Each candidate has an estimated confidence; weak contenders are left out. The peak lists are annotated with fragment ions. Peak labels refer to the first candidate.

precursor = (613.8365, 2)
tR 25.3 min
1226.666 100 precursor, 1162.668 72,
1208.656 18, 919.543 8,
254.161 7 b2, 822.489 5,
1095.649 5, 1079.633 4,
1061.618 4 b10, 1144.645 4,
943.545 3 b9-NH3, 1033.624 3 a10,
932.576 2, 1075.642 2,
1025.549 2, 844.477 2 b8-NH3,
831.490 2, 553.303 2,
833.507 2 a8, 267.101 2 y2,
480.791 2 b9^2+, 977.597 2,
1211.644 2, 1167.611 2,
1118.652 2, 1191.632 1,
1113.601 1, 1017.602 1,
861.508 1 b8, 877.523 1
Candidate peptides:
* RPRGPSPLVTM(ox) 0.90
Modifications: oxidation on M11 | Cleavages seen: 4 of 10 | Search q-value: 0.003 | Protein's organism: Homo sapiens | Observed mass: 1225.658 Da

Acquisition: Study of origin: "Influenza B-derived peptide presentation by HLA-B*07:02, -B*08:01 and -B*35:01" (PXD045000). In terms of species, the sample is from Homo sapiens. Conditions of this sample: strain: C1R.B*07:02; material: B-lymphoblastoid cells; genotype: transfected with HLA-B*07:02; treatment: uninfected; extract: HLA class I peptides immunopurified with W6/32 antibody; fraction: pool 7. The analysis was done without digesting the sample with a protease. Tandem mass spectra were obtained on Q Exactive.